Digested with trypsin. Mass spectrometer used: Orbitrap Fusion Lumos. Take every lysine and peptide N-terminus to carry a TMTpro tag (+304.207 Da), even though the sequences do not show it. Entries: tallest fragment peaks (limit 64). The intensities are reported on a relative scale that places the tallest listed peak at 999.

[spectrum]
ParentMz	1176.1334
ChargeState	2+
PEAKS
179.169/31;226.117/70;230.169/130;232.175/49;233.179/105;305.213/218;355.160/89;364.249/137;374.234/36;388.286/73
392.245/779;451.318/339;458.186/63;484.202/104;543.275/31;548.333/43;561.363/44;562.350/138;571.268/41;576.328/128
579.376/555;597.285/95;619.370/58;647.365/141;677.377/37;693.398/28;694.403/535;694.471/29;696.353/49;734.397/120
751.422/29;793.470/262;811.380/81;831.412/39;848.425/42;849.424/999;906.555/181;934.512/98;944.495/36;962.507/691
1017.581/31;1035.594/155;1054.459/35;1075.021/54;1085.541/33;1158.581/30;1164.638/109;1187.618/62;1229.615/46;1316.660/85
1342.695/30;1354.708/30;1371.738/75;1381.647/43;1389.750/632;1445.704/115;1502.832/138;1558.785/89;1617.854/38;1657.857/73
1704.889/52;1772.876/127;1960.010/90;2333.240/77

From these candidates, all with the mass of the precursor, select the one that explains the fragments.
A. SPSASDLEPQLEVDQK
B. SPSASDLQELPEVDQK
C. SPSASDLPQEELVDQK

C - SPSASDLPQEELVDQK.

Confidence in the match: secure, 99%
Assignments: 849.424 -> b6, 392.245 -> b1, 962.507 -> b7, 1389.750 -> y9, 579.376 -> y2, 694.403 -> y3, 451.318 -> y1, 793.470 -> y4, 305.213 -> cleaved tag, 906.555 -> y5, 1035.594 -> y6, 647.365 -> b4, 562.350 -> y2-NH3, 1502.832 -> y10, 364.249 -> a1, 576.328 -> b3, 1772.876 -> b14, 734.397 -> b5, 1445.704 -> b11, 1164.638 -> y7, 484.202 -> internal PQEE, 934.512 -> a7, 597.285 -> internal PQEEL, 1960.010 -> y15, 355.160 -> internal PQE, 1558.785 -> b12, 1316.660 -> b10, 1371.738 -> y9-H2O, 1657.857 -> b13, 226.117 -> internal PQ, 458.186 -> internal PSASD, 1187.618 -> b9, 619.370 -> a4, 1704.889 -> y12, 696.353 -> internal PQEELV, 561.363 -> y2-H2O, 548.333 -> a3, 571.268 -> internal PSASDL, 831.412 -> b6-H2O, 1617.854 -> y11, 677.377 -> y3-NH3, 944.495 -> b7-H2O, 1017.581 -> y6-H2O